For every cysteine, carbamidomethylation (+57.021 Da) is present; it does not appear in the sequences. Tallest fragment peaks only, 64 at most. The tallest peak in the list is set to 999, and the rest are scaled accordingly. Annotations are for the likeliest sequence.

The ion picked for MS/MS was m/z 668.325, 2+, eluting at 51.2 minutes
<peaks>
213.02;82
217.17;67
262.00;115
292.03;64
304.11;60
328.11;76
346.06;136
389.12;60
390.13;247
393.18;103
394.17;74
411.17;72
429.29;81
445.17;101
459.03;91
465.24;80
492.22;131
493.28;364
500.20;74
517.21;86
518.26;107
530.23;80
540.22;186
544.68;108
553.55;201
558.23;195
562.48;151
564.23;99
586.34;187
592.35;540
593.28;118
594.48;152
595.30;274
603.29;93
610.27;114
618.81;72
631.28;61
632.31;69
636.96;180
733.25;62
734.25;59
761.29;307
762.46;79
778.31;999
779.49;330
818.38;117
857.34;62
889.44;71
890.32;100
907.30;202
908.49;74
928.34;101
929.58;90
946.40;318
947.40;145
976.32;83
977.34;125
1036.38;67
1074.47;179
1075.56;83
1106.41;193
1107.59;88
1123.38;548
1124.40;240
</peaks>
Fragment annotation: 262.00 -> y2; 390.13 -> y3; 518.26 -> y4; 778.31 -> y6; 907.30 -> y7; 1036.38 -> y8; 1123.38 -> y9; 562.48 -> y9^2; 618.81 -> y10^2; 213.02 -> b2; 429.29 -> b4; 558.23 -> b5; 818.38 -> b7; 946.40 -> b8; 1074.47 -> b9; 500.20 -> y4-18; 761.29 -> y6-17; 889.44 -> y7-18; 890.32 -> y7-17; 1106.41 -> y9-17; 411.17 -> b4-18; 540.22 -> b5-18; 928.34 -> b8-18; 530.23 -> a5; 762.46 -> y6-17 isotope; 779.49 -> y6 isotope; 908.49 -> y7 isotope; 947.40 -> b8 isotope; 1075.56 -> b9 isotope; 1107.59 -> y9-17 isotope; 1124.40 -> y9 isotope
Proposed sequence: VLSEEPYQKNE
Estimated probability: 99%
Close rivals: none found
PTMs: none | Formula: C58H90N14O22 | Calculated mass: 1334.6354 Da | Explained intensity: 58% | Bonds covered: 8 of 10 | Order not shown by the fragments: P6-Y7, N10-E11

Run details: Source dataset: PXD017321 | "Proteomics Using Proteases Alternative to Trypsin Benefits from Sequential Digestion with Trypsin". The sample was obtained from Schizosaccharomyces pombe OY26. Cells lysed in RIPA with protease inhibitors, short in-gel run on 4-12% Bis-Tris gel, reduction/alkylation, in-gel digestion (AspN or GluC, 16 h), C18 StageTip desalting; nanoLC C18 110 min gradient, Orbitrap Elite, top-20 CID in ion trap. Experimental condition: strain: oy26; material: whole cell lysate; extract: in-gel digest with GluC. Digestion was done with Glu-C. Instrument = LTQ Orbitrap Elite; fragmentation = CID. Fragments were measured at unit resolution, so match them within 0.5 m/z.